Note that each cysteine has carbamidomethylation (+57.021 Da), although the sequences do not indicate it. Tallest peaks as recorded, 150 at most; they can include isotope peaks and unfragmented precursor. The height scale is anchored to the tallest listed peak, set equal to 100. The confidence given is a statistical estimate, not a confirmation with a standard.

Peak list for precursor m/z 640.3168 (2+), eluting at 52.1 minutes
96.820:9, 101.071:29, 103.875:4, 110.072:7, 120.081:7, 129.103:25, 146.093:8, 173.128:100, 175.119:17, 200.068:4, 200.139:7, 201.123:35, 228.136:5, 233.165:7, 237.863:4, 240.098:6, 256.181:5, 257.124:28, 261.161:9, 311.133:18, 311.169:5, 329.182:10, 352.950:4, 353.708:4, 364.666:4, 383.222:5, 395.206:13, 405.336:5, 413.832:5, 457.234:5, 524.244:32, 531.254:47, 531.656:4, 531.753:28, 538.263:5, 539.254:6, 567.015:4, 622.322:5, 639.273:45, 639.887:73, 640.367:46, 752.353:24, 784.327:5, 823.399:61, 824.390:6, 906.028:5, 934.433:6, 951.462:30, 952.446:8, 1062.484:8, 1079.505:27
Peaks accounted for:
mz,ion
173.128,a2
823.399,y7
531.254,y9-H2O++
201.123,b2
524.244,y4
951.462,y8
101.071,immonium Q
257.124,internal QQ
531.753,y9-H2O++ M+1
1079.505,y9
752.353,y6
311.133,y5-H2O++
175.119,y1
395.206,y3
329.182,b3
1062.484,y9-NH3
200.139,internal VQ-CO
934.433,y8-NH3
311.169,b3-H2O
228.136,internal VQ
457.234,b4
Sequence: TVQQAIDEGYR
Match probability: 0.99
Elemental formula: C54H86N16O20 | Calculated monoisotopic mass: 1278.6204 Da | Precursor mass error: -1.1 ppm | Bonds covered: 7 of 10 | Protein match: Protein translocase subunit SecD (secD, P0AG91) | Location: 537-547 | Species: Escherichia coli

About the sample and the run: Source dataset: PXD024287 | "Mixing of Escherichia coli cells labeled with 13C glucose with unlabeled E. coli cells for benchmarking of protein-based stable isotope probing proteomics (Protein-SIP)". The sample is from Escherichia coli. Protein cleavage by trypsin. Precursors were fragmented using HCD; instrument: Q Exactive Plus.